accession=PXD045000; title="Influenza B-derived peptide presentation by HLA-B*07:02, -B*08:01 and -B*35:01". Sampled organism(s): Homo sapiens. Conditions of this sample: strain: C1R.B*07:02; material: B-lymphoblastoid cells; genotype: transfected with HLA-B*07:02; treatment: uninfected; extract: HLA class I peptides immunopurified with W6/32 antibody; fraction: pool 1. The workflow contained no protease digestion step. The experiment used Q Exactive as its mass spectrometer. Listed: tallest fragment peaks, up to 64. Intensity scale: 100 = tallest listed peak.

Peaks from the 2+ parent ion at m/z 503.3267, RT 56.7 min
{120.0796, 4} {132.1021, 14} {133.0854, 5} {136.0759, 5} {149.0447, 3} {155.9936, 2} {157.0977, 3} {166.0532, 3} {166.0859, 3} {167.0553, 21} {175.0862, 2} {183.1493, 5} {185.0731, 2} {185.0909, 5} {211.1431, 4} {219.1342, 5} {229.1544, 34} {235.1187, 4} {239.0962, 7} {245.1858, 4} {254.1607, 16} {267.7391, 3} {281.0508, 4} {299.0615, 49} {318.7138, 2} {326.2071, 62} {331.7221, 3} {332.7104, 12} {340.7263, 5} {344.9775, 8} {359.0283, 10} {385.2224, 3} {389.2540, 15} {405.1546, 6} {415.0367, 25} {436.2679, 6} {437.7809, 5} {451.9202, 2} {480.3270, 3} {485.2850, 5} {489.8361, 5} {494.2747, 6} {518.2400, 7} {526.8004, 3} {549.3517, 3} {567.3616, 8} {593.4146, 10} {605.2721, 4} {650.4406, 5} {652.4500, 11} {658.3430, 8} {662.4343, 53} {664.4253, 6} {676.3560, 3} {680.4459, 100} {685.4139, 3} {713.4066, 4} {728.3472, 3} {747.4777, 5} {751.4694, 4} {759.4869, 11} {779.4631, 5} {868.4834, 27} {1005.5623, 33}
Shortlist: {"LPRLLSPPL": 0.99}
Molecular formula: C48H84N12O11
Explained intensity: 52%
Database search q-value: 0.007
Protein's organism: Homo sapiens
Measured neutral mass: 1004.639 Da
Explained peaks: 132.10 [y1], 229.15 [y2], 326.21 [y3], 211.14 [b2], 480.33 [b4], 593.41 [b5], 680.45 [b6], 340.73 [b6++], 389.25 [b7++], 437.78 [b8++], 662.43 [b6-H2O], 331.72 [b6-H2O++], 759.49 [b7-H2O], 183.15 [a2], 652.45 [a6], 157.10 [internal SP-CO], 185.09 [internal SP], 254.16 [internal PR], 567.36 [internal PRLLS]